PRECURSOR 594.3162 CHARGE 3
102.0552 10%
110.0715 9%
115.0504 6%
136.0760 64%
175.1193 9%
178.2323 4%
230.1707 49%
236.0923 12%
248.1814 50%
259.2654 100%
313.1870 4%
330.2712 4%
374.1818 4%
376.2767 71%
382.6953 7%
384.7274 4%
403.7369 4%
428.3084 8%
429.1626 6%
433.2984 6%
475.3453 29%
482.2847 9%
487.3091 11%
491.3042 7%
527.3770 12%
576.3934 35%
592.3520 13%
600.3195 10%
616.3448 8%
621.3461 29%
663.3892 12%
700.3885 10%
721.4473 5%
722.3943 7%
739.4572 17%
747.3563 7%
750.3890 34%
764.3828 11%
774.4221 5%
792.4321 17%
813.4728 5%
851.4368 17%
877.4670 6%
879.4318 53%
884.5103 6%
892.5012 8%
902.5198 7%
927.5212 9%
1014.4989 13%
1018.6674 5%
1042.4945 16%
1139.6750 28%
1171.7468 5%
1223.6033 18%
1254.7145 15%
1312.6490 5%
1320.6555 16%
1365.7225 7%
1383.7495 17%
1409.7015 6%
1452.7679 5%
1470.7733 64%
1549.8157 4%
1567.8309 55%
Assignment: [TMT6plex]-YK[Succinyl]EEYYTVK[TMT6plex] - high
Modifications: a TMT 6/10/11-plex tag on the N-terminus, succinylation on K2 and a TMT 6/10/11-plex tag on K9
Monoisotopic mass: 1779.9337 Da
Error: -3.9 ppm
Matched intensity: 41%
Backbone bonds with an ion: 7 of 8
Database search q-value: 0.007
Protein: Spore coat protein C (cotC, P07790)
Residues: 7-15
Protein's organism: Bacillus subtilis
Neutral mass: 1779.927 Da
Residues the ladder does not order: Y1-K2
Marked peaks: E immonium = 102.0552, Y immonium = 136.0760, whole tag = 230.1707, y1 = 376.2767, y2 = 475.3453, y3 = 576.3934, b2 = 621.3461, y4-H2O = 721.4473, a3 = 722.3943, y4 = 739.4572, b3 = 750.3890, a4 = 851.4368, b4 = 879.4318, y5-H2O = 884.5103, y5 = 902.5198, a5 = 1014.4989, b5 = 1042.4945

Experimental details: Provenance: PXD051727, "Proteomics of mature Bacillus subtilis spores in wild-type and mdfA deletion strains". The sample under study is from Bacillus subtilis PY79. Sample conditions: strain: PY79; material: mature spores; extract: high pH reversed-phase peptide fraction; fraction: 2. The protease used was trypsin. Data acquired on Orbitrap Fusion.